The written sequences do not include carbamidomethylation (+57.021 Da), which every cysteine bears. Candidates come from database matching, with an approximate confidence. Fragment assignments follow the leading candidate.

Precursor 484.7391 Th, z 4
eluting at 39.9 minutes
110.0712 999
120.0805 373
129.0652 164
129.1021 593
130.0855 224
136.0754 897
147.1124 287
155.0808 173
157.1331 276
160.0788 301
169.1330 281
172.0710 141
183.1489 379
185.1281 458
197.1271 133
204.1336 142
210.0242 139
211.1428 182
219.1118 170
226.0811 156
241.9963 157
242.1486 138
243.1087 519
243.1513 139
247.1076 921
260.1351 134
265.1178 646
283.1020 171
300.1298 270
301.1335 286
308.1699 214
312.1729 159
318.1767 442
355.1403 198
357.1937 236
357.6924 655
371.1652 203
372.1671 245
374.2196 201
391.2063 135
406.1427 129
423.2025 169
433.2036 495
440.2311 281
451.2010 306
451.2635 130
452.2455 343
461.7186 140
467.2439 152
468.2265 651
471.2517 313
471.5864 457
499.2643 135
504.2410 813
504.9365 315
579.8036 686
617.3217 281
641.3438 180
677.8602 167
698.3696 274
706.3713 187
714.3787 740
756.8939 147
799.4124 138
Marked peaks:
y1 147.11
y2 204.13
y4 318.18
y5 433.20
y6 504.24
y7 617.32
y8 714.38
y8²⁺ 357.69
y12²⁺ 579.80
y14²⁺ 677.86
y14³⁺ 452.25
y15²⁺ 706.37
y15³⁺ 471.25
y16²⁺ 756.89
y16³⁺ 504.94
y1-H2O 129.10
y1-NH3 130.09
b3-H2O 406.14
a2 265.12
GP internal 155.08
LA-CO internal 157.13
PV-CO internal 169.13
GGG internal 172.07
PL-CO internal 183.15
LA internal 185.13
PV internal 197.13
PL internal 211.14
HGI internal 308.17
GPVH internal 391.21
immonium H 110.07
immonium Y 136.08
y15³⁺ M+1 471.59
Likeliest peptide: EYMTGPVHGIHPLAN[+0.9840]GGGK (prob. 99%)
Matched intensity: 61% | Cleavages seen: 11 of 18 | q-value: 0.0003 | Observed mass: 1934.927 Da | Stretches of unproven order: E1-M3, P6-V7, H8-H11

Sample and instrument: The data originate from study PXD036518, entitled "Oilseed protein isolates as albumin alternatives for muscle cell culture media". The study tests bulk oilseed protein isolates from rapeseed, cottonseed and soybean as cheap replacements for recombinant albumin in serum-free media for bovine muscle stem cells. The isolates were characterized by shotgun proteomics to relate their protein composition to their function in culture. Recorded for this sample: organism: Glycine max; material: soybean protein isolate; extract: alkaline extraction, acid precipitation, soluble at pH 7.2, ultrafiltration 3 kDa. Digested with trypsin. Measured on Orbitrap Exploris 480 (HCD).